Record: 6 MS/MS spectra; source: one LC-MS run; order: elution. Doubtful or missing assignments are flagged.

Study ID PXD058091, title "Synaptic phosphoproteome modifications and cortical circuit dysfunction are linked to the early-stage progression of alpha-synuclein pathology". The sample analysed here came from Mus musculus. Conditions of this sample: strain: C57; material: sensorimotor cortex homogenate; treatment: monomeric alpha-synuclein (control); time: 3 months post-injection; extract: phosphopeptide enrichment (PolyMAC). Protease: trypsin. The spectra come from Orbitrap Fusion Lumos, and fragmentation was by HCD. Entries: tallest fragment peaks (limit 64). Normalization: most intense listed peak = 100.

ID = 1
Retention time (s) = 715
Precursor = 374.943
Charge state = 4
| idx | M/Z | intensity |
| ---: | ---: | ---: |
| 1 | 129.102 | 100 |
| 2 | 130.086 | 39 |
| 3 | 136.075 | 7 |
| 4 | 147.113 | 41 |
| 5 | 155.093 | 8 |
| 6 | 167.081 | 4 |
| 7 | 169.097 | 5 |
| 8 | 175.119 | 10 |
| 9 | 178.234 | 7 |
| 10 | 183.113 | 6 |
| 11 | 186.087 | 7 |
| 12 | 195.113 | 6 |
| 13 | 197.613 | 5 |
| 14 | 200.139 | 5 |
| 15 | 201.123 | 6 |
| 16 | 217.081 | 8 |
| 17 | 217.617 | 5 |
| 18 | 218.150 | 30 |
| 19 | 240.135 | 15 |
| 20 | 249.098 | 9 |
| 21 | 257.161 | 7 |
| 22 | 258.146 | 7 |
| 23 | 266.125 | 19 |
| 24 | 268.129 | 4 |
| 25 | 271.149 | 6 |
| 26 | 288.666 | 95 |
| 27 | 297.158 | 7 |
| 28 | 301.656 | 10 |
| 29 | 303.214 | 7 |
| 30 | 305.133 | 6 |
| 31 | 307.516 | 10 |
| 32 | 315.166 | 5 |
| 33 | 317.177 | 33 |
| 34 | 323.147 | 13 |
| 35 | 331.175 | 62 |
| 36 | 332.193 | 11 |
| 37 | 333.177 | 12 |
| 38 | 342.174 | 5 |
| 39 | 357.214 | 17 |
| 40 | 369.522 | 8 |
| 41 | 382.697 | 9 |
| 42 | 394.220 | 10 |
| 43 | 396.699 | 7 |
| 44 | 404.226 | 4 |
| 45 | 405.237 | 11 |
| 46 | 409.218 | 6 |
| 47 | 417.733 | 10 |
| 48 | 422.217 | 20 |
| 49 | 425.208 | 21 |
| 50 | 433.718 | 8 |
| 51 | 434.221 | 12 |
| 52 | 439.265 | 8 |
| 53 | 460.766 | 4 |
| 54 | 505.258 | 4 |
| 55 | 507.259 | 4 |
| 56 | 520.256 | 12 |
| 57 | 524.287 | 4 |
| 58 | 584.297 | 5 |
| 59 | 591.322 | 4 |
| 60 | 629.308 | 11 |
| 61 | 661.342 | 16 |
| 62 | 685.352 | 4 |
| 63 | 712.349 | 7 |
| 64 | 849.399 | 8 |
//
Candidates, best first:
1) KGS(ph)DKRPTLTDAK - 55%
2) KGSDKRPT(ph)LTDAK - 30%
These differ only in where the modification sits.
Source protein: Diacylglycerol kinase beta (Dgkb, Q6NS52)
Organism: Mus musculus
Identified fragments for the first candidate:
* 147.11 = y1
* 218.15 = y2
* 333.18 = y3
* 434.22 = y4
* 217.62 = y4^2
* 849.40 = b7
* 425.21 = b7^2
* 129.10 = y1-H2O
* 130.09 = y1-NH3
* 200.14 = y2-H2O
* 201.12 = y2-NH3
* 315.17 = y3-H2O
* 169.10 = b2-NH3
* 591.32 = b11-H3PO4^2

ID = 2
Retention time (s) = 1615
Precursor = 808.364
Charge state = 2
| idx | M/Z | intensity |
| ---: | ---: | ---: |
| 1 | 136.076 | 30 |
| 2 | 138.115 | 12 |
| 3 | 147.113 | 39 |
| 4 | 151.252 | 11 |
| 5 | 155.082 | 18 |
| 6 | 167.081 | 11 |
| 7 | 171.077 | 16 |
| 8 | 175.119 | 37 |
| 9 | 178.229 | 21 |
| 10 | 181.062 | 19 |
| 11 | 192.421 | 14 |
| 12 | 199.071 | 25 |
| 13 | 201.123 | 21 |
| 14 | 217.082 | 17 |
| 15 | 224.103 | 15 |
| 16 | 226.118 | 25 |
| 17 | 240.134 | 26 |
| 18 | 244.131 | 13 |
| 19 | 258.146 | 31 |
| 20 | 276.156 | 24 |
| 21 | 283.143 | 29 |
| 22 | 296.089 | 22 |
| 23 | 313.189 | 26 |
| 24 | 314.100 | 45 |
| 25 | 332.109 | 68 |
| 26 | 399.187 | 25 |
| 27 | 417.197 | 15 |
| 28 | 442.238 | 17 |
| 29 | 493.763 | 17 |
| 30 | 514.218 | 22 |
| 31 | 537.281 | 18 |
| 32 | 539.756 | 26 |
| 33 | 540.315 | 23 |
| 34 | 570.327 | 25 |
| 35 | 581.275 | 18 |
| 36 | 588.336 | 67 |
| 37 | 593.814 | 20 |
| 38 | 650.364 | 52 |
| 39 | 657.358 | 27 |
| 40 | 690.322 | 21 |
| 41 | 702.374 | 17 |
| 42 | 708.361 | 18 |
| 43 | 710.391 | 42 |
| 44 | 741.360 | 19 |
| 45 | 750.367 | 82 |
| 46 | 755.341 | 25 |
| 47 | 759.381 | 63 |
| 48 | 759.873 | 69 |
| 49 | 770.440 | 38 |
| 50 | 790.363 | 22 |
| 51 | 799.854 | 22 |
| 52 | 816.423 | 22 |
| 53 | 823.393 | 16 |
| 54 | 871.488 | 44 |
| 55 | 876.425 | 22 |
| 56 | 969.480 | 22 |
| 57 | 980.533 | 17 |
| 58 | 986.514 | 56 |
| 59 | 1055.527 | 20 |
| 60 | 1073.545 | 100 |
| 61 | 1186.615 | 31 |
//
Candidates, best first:
1) ESDLSDTLS(ph)PSKEK - 98%
Modifications: phosphorylation on S9
Chemical formula: C63H107N16O31P
Theoretical neutral mass: 1614.7026 Da
Matched intensity: 44%
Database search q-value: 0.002
Source protein: Sarcolemmal membrane-associated protein (Slmap, Q3URD3)
Organism: Mus musculus
Identified fragments:
* 147.11 = y1
* 276.16 = y2
* 588.34 = y5
* 755.34 = y6
* 217.08 = b2
* 332.11 = b3
* 258.15 = y2-H2O
* 570.33 = y5-H2O
* 657.36 = y6-H3PO4
* 770.44 = y7-H3PO4
* 871.49 = y8-H3PO4
* 986.51 = y9-H3PO4
* 493.76 = y9-H3PO4^2
* 1073.55 = y10-H3PO4
* 537.28 = y10-H3PO4^2
* 199.07 = b2-H2O
* 314.10 = b3-H2O
* 514.22 = b5-H2O
* 799.85 = p-NH3^2
* 201.12 = int LS
* 313.19 = int PSK
* 417.20 = int LSDT

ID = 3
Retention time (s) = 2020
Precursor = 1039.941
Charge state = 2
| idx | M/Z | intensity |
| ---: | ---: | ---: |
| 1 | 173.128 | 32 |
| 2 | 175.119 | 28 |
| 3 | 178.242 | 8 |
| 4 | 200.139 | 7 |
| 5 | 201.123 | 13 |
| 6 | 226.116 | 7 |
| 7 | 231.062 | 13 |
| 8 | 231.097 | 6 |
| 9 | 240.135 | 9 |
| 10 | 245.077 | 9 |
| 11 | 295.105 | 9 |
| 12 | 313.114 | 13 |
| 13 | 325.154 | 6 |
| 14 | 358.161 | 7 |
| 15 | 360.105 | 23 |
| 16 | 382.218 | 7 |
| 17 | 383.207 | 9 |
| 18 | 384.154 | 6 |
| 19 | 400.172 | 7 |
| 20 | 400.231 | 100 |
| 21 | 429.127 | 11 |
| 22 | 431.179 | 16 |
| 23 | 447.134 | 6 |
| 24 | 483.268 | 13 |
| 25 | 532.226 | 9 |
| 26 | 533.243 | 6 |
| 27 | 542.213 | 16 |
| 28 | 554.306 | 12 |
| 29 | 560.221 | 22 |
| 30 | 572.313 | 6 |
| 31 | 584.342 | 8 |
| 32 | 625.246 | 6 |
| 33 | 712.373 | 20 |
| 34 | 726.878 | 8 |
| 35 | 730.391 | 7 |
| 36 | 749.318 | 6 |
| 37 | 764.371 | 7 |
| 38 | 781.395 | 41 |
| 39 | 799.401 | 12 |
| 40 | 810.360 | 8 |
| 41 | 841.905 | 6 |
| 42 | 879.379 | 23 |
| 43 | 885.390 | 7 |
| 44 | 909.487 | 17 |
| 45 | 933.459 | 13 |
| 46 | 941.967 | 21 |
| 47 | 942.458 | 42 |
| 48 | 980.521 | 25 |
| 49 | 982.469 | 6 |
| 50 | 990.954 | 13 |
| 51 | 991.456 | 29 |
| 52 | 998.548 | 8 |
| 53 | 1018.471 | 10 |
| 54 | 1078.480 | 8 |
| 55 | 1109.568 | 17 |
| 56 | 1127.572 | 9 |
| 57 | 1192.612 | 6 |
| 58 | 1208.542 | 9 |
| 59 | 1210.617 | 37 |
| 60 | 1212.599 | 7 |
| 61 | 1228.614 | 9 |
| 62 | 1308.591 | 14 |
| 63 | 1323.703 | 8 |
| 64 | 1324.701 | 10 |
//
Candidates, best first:
1) SIDDEIT(ph)EAKSGTAT(ph)PQR - 80%
2) SIDDEITEAKS(ph)GTAT(ph)PQR - 10%
These differ only in where the modification sits.
Source protein: 5'-AMP-activated protein kinase catalytic subunit alpha-1 (Prkaa1, Q5EG47)
Organism: Mus musculus
Identified fragments for the first candidate:
* 175.12 = y1
* 400.23 = y3
* 810.36 = y7
* 201.12 = b2
* 431.18 = b4
* 560.22 = b5
* 382.22 = y3-H2O
* 383.21 = y3-NH3
* 483.27 = y4-H3PO4
* 554.31 = y5-H3PO4
* 712.37 = y7-H3PO4
* 799.40 = y8-H3PO4
* 879.38 = y8-H2O
* 998.55 = y10-H3PO4
* 1127.57 = y11-H3PO4
* 1208.54 = y11-NH3
* 1308.59 = y12-H3PO4
* 542.21 = b5-H2O
* 885.39 = b8-H3PO4
* 173.13 = a2
* 532.23 = a5
* 990.95 = p-H3PO4^2
* 200.14 = int AK
* 231.06 = int DD
* 245.08 = int DE
* 295.11 = int IT(ph)
* 358.16 = int DEI
* 360.11 = int DDE
* 991.46 = p-H3PO4^2+i

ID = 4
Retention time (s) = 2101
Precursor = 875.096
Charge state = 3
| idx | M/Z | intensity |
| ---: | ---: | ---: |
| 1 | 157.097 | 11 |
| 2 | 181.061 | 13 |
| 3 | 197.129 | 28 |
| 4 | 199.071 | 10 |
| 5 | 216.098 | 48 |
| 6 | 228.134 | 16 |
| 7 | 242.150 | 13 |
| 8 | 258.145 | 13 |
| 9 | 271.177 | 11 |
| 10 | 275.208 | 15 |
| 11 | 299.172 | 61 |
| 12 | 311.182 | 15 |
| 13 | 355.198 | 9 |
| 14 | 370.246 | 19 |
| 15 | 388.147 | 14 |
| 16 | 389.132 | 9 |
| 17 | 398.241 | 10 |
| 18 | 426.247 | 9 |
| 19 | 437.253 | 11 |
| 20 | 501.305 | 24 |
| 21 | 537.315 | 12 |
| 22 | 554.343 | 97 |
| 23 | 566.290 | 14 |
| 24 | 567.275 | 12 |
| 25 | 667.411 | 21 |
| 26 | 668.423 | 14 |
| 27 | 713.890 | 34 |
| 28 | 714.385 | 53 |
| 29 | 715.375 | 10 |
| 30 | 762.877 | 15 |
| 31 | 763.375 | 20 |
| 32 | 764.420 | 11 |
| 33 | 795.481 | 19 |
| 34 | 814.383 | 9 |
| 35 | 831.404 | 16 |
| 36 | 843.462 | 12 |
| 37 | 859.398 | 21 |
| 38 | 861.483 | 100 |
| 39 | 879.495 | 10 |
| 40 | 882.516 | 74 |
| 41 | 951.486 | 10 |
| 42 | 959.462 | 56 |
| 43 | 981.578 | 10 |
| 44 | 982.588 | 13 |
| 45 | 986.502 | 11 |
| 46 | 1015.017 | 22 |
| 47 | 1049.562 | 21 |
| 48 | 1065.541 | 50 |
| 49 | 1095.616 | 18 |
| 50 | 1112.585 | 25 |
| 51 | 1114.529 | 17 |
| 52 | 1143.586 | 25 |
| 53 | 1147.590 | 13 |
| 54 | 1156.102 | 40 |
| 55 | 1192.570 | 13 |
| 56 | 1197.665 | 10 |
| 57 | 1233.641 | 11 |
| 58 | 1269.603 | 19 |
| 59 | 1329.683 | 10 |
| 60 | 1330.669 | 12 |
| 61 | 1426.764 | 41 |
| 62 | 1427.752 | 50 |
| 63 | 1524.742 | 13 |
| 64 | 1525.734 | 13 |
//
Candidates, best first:
1) SQSGS(ph)PVRYQQETNVSQLPGRPK - 45%
2) SQS(ph)GSPVRYQQETNVSQLPGRPK - 25%
3) SQSGSPVRYQQET(ph)NVSQLPGRPK - 10%
4) SQSGSPVRY(ph)QQETNVSQLPGRPK - 10%
These differ only in where the modification sits.
Source protein: Protein TANC2 (Tanc2, A2A690)
Organism: Mus musculus
Identified fragments for the first candidate:
* 554.34 = y5
* 795.48 = y7
* 398.24 = y7^2
* 882.52 = y8
* 981.58 = y9
* 1095.62 = y10
* 216.10 = b2
* 537.32 = y5-NH3
* 199.07 = b2-NH3
* 311.18 = int PGR

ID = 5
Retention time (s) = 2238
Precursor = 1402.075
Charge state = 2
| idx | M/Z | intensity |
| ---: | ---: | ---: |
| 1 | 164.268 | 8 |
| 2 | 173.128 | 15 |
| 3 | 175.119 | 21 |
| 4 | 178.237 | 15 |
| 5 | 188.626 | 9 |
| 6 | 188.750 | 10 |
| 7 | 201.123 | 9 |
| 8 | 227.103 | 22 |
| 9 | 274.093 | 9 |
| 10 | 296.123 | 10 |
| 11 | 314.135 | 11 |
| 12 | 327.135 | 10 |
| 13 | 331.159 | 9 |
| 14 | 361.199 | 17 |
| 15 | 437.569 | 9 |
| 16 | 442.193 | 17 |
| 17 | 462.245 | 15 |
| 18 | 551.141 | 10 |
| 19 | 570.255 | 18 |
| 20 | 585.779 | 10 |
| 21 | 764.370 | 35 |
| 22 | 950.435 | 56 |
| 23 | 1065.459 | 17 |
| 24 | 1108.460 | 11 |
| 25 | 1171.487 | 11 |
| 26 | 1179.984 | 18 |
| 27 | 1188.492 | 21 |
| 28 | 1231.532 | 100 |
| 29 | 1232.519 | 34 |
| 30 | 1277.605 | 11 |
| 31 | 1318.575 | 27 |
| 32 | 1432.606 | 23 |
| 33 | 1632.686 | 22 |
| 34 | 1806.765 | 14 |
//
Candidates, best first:
1) SLEPESQQSSAENSPS(ph)DGESSQTWR - 90%
2) SLEPESQQSSAENS(ph)PSDGESSQTWR - 10%
These differ only in where the modification sits.
Modifications: phosphorylation on S16
Chemical formula: C109H168N33O52P
Theoretical neutral mass: 2802.1254 Da
Matched intensity: 72%
Source protein: Protein HID1 (Hid1, Q8R1F6)
Organism: Mus musculus
Identified fragments for the first candidate:
* 175.12 = y1
* 361.20 = y2
* 462.25 = y3
* 764.37 = y6
* 950.44 = y8
* 1065.46 = y9
* 201.12 = b2
* 1231.53 = y11-H3PO4
* 1318.58 = y12-H3PO4
* 1432.61 = y13-H3PO4
* 1632.69 = y15-H3PO4
* 1806.77 = y17-H3PO4
* 1188.49 = y22-H3PO4^2
* 173.13 = a2
* 227.10 = int EP
* 296.12 = int PES-H2O
* 314.14 = int PES
* 442.19 = int PESQ
* 570.26 = int PESQQ

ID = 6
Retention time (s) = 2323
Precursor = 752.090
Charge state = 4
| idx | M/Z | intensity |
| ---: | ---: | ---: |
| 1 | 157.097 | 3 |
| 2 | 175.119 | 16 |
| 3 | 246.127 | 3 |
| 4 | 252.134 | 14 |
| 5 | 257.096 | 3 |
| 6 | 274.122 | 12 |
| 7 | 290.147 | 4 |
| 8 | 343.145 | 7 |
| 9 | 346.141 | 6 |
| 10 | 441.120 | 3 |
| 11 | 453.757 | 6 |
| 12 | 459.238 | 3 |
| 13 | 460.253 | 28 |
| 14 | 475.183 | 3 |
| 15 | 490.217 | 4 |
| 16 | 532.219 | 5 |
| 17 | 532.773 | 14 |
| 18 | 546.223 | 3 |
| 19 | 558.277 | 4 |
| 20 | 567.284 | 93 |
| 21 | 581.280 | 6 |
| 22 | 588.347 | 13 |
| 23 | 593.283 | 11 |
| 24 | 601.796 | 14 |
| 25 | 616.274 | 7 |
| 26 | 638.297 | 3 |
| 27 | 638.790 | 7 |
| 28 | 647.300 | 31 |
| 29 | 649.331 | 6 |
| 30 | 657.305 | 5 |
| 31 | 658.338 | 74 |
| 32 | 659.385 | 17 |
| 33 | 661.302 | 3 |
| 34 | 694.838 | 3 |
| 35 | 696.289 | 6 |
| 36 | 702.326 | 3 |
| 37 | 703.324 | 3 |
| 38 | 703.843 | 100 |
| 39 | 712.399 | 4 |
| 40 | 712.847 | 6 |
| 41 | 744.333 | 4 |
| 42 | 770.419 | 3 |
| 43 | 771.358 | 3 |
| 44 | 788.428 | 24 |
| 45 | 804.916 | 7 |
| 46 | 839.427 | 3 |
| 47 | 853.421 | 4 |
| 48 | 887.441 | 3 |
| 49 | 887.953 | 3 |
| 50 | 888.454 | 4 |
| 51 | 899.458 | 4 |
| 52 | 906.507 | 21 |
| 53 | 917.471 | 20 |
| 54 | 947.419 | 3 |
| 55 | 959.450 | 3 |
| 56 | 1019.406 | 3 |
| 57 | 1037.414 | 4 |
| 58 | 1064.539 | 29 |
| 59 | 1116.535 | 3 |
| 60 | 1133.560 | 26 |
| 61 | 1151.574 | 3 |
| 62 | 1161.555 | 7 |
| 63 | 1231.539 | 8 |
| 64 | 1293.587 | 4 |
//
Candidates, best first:
1) SPPGHGAADSC(cam)PPS(ph)PPSAHPDPPPPTELR - 35%
2) SPPGHGAADSC(cam)PPSPPS(ph)AHPDPPPPTELR - 15%
3) S(ph)PPGHGAADSC(cam)PPSPPSAHPDPPPPTELR - 10%
These differ only in where the modification sits.
Identified fragments for the first candidate:
* 175.12 = y1
* 712.40 = y6
* 906.51 = y8
* 453.76 = y8^2
* 1037.41 = b11
* 657.31 = b8-H2O
* 1019.41 = b11-H2O
* 157.10 = a2